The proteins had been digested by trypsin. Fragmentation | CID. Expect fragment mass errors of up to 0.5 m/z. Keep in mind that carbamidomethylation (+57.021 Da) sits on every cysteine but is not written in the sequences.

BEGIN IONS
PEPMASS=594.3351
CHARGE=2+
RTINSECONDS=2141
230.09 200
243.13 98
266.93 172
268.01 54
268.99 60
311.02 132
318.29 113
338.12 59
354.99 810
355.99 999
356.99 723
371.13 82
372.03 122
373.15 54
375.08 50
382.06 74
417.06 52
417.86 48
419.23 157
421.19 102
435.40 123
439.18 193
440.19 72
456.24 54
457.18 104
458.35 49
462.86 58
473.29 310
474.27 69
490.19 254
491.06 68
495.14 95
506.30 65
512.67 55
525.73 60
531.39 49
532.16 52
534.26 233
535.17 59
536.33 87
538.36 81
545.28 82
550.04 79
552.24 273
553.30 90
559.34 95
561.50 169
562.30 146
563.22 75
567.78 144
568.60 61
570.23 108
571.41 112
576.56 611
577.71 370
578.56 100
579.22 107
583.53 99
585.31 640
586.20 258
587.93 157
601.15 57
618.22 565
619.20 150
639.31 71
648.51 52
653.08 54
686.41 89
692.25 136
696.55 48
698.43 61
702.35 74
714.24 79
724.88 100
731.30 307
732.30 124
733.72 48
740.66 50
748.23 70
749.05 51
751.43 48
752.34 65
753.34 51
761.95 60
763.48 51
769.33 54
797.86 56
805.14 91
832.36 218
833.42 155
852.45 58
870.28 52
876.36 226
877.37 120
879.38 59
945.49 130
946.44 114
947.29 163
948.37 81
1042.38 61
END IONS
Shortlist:
  EILTIQATGNK, very strong, 99%
Mods: none
Chemical formula: C51H90N14O18
Calculated monoisotopic mass: 1186.6558 Da
Precursor error: -0.1 ppm
Share of listed intensity explained: 36%
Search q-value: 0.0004
Identified fragments: y4 at 419.23, y5 at 490.19, y6 at 618.22, y7 at 731.30, y8 at 832.36, y9 at 945.49, y9²⁺ at 473.29, b2 at 243.13, b3 at 355.99, b4 at 457.18, b5 at 570.23, b6 at 698.43, b7 at 769.33, b3-H2O at 338.12, b4-H2O at 439.18, b5-H2O at 552.24, b7-H2O at 751.43, b7-NH3 at 752.34, b8-H2O at 852.45, precursor-H2O²⁺ at 585.31, y5 isotope at 491.06, b5-H2O isotope at 553.30, y6 isotope at 619.20, y7 isotope at 732.30